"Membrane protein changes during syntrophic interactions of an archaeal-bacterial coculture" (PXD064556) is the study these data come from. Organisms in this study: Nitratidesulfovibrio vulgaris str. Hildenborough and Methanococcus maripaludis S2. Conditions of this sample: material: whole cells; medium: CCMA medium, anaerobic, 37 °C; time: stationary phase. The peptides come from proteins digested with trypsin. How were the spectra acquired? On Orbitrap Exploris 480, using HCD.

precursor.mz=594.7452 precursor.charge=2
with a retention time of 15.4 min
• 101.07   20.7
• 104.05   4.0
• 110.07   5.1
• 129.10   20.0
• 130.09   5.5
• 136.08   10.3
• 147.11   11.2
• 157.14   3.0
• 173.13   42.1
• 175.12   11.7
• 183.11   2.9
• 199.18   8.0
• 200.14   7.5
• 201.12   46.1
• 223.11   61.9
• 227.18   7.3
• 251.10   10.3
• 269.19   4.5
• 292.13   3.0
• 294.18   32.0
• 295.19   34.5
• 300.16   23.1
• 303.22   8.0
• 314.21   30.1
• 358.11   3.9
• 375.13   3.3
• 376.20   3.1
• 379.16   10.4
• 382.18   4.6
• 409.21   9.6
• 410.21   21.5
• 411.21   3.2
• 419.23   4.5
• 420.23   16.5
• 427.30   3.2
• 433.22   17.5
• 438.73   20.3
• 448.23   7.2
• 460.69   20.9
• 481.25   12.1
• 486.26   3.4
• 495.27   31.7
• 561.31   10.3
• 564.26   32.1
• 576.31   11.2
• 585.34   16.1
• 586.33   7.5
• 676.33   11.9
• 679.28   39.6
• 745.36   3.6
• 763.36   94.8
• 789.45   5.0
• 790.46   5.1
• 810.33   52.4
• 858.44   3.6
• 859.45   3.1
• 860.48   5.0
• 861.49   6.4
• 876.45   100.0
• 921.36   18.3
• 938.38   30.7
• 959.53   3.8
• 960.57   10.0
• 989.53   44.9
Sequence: SYQMDMGNSR [0.99]
Modifications: none
Precursor error: +5.0 ppm
Measured neutral mass: 1187.476 Da
Order taken from the database: S1-Y2, N8-S9
Peak annotations: 175.12 [y1 +R] | 376.20 [y3 +NS] | 433.22 [y4 +G] | 564.26 [y5 +M] | 679.28 [y6 +D] | 810.33 [y7 +M] | 938.38 [y8 +Q] | 251.10 [b2 +SY] | 379.16 [b3 +Q] | 921.36 [y8-NH3] | 460.69 [y8-H2O++] | 223.11 [a2] | 375.13 [internal QMD] | 101.07 [imm(Q)] | 104.05 [imm(M)] | 136.08 [imm(Y)]
Another precursor seems to contribute: SLILSDEEKR, charge 2, m/z 595.33; its peaks: 201.12 [b2] | 303.22 [y2] | 314.21 [b3] | 676.33 [y5] | 763.36 [y6] | 876.45 [y7] | 989.53 [y8]